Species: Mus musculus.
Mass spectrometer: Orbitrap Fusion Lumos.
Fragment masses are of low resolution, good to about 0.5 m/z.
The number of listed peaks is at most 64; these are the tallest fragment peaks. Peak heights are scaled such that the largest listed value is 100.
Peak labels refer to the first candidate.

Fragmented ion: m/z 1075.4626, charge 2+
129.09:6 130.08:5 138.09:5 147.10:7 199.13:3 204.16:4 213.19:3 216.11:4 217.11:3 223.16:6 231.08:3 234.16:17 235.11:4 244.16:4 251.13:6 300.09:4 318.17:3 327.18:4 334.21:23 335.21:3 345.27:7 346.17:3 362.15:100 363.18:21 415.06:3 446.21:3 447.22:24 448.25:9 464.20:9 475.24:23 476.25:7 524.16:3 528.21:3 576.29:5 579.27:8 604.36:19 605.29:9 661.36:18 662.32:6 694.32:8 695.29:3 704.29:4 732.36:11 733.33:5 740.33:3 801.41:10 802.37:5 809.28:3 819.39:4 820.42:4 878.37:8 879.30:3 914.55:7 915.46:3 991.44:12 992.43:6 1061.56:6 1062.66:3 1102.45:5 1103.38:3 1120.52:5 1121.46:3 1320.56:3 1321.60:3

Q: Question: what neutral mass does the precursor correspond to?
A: Applying (m/z − 1.00728) × 2 yields 2148.911 Da.

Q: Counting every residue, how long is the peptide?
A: The peptide has 19 residues.

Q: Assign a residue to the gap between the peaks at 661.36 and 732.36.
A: The residue matching the gap of 71.00 is alanine (A), residue mass 71.04.

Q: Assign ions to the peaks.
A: 147.10: y1 +K, 234.16: y2 +S, 363.18: y3 +E, 464.20: y4 +T, 579.27: y5 +D, 694.32: y6 +D, 809.28: y7 +D, 362.15: b3 +[Ammonia-loss]-QLH, 475.24: b4 +I, 604.36: b5 +E, 661.36: b6 +G, 732.36: b7 +A, 819.39: b8 +S, 1061.56: b10 +LE, 129.09: y1-H2O, 216.11: y2-H2O, 446.21: y4-H2O, 878.37: y8-H3PO4, 991.44: y9-H3PO4, 1120.52: y10-H3PO4, 1320.56: y12-H3PO4, 801.41: b8-H2O, 334.21: a3, 576.29: a5, 704.29: a7, 447.22: y4-NH3 or a4, 476.25: b4 M+1, 605.29: b5 M+1, 662.32: b6 M+1, 695.29: y6 M+1, 733.33: b7 M+1, 879.30: y8-H3PO4 M+1, 992.43: y9-H3PO4 M+1, 1062.66: b10 M+1, 1121.46: y10-H3PO4 M+1, 1321.60: y12-H3PO4 M+1

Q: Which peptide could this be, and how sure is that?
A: [Ammonia-loss]-QLHIEGASLELS[Phospho]DDDTESK
Certainty: 99%

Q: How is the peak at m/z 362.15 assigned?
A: Peak at m/z 362.15, assigned b3: the first 3 residues (QLH), charge 1+.

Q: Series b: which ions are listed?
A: b3, b4, b5, b6, b7, b8 and b10.

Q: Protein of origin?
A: Myosin-10 (Myh10, Q61879), residues 1945 to 1963.